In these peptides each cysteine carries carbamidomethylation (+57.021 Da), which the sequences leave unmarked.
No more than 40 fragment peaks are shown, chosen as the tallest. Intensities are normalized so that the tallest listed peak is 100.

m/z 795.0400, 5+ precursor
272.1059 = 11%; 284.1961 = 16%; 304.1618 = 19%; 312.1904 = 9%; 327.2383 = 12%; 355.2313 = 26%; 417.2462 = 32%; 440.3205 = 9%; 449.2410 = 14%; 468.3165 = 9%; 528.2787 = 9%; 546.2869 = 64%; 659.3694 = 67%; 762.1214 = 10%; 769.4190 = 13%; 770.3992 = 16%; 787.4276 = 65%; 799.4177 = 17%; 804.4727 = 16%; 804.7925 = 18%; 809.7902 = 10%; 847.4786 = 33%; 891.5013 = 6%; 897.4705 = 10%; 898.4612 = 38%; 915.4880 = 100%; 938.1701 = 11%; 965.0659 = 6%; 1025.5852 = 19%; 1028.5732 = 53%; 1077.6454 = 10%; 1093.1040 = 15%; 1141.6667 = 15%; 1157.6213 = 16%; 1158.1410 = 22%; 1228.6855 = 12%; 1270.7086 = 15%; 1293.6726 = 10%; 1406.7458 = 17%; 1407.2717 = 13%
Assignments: 304.1618 is y2+ +ER; 417.2462 is y3+ +I; 546.2869 is y4+ +E; 659.3694 is y5+ +I; 787.4276 is y6+ +Q; 915.4880 is y7+ +Q; 1028.5732 is y8+ +L; 1141.6667 is y9+ +L; 1228.6855 is y10+ +S; 284.1961 is b3+ +LLG; 355.2313 is b4+ +A; 468.3165 is b5+ +L; 1025.5852 is b9+; 1077.6454 is b20++; 804.4727 is b22+++ +QE; 1270.7086 is b23++ +E; 847.4786 is b23+++; 528.2787 is y4-H2O+; 769.4190 is y6-H2O+; 770.3992 is y6-NH3+; 897.4705 is y7-H2O+; 898.4612 is y7-NH3+; 449.2410 is y7-H2O++; 1406.7458 is b26-NH3++; 327.2383 is a4+; 440.3205 is a5+; 312.1904 is internal-PLT
Assignment: LLGALCLQRPPVVSKPLTPLQEEMASLLQQIEIER as its M+1 isotope
Probability: 70%
Alternatives: LLGALCLQRPPVVSKPLTPLQ[Deamidated]EEMASLLQQIEIER (20%)
Deamidation and a 13C precursor both add about 1 Da.
From protein: Large ribosomal subunit protein mL46 (MRPL46, Q9H2W6)
Location: 47-81
Organism: Homo sapiens

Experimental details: The specimen is from Homo sapiens. HEK cells SILAC-labelled and pulsed with azidohomoalanine; newly synthesized proteins enriched by click chemistry (BONCAT) or whole lysate used; tryptic peptides fractionated by HILIC; LC-MS/MS on Q Exactive. Conditions of this sample: material: cultured cells; fraction: HILIC fraction 12. The protease used was trypsin. Dissociation method: HCD.